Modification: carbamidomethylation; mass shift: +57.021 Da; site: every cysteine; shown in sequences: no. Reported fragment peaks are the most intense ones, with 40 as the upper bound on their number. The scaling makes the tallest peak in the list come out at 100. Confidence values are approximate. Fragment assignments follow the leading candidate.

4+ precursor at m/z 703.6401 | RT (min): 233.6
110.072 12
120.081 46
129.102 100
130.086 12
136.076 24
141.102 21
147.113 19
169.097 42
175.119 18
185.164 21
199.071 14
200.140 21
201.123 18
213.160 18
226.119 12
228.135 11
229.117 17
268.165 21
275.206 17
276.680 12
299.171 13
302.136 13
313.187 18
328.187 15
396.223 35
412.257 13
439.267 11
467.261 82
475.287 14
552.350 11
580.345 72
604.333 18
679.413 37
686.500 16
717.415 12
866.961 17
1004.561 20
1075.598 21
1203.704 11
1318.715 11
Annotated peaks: y1 at 147.113, y2 at 275.206, y4 at 475.287, y5 at 604.333, y6 at 717.415, y9 at 1004.561, y10 at 1075.598, y11 at 1203.704, y12 at 1318.715, y16 2+ at 866.961, b2 at 169.097, b3 at 268.165, b4 at 396.223, b5 at 467.261, b6 at 580.345, b7 at 679.413, y1-H2O at 129.102, y1-NH3 at 130.086, a2 at 141.102, a5 at 439.267, a6 at 552.350, IV-CO internal at 185.164, KA internal at 200.140, SL internal at 201.123, IV internal at 213.160, VQ internal at 228.135, LD internal at 229.117, AVQ internal at 299.171, SDV internal at 302.136, QAI internal at 313.187, VLD internal at 328.187, VQAI internal at 412.257
Top candidate: PAVQAIVLDTASDVLDKASSLIEEAKK (99%)
Theoretical neutral mass: 2810.5277 Da | Explained intensity: 84% | Cleavages seen: 16 of 26 | Species: Homo sapiens | Order not fixed by the main ion series: P1-A2, L8-A11, S12-L15, S19-L21, E24-A25

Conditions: Organism: Homo sapiens. Conditions of this sample: strain: HUVEC (primary human umbilical vein endothelial cells); material: endothelial cells; treatment: interleukin 1-beta; extract: cytoplasmic fraction; method: Q Exactive, data-dependent acquisition, label-free. Fragmentation type: HCD.